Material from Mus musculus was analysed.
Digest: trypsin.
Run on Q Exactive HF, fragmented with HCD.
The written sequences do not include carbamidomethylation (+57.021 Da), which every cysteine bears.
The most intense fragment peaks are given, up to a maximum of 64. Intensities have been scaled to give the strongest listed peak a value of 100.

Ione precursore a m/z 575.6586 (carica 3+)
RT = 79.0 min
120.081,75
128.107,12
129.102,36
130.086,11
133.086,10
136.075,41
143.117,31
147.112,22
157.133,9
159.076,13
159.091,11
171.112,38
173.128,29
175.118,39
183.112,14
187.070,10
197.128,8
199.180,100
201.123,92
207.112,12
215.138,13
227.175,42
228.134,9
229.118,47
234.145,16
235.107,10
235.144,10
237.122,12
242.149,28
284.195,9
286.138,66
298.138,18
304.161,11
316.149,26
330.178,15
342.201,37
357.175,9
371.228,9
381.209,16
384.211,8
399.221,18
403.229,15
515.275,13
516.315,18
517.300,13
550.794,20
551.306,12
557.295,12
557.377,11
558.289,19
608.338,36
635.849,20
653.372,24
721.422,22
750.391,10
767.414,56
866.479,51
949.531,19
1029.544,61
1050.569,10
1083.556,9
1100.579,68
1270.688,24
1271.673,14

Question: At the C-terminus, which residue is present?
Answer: Arginine, symbol R.

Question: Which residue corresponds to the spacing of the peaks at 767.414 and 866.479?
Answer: The two peaks differ by 99.065; this matches valine (V), residue mass 99.068.

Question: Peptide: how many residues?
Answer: It has 15 residues.

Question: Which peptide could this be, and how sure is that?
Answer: ILDIGLAYVNHLVER 99%

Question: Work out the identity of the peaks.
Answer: imm Y (136.075); int. IG-CO (143.117); int. IG (171.112); y1 (175.118); a2 (199.180); int. LD-CO (201.123); int. AY-CO (207.112); b2 (227.175); int. LD (229.118); int. AY (235.107); int. GLA (242.149); int. IGL (284.195); int. DIG (286.138); y2 (304.161); b3 (342.201); y6^2+ (384.211); int. LDIG (399.221); y3 (403.229); y8^2+ (515.275); y4 (516.315); y9^2+ (550.794); y11^2+ (635.849); y5 (653.372); y6-NH3 (750.391); y6 (767.414); y7 (866.479); y8 (1029.544); y9-NH3 (1083.556); y9 (1100.579); y11 (1270.688)

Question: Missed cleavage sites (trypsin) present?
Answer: None present.

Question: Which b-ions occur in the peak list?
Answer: b2 and b3.

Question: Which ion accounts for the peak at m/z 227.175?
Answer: m/z 227.175 is due to b2, that is, the first 2 residues (IL), charge 1+.

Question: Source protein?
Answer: Vacuolar protein sorting-associated protein 41 homolog (Vps41, Q5KU39), residues 393 to 407.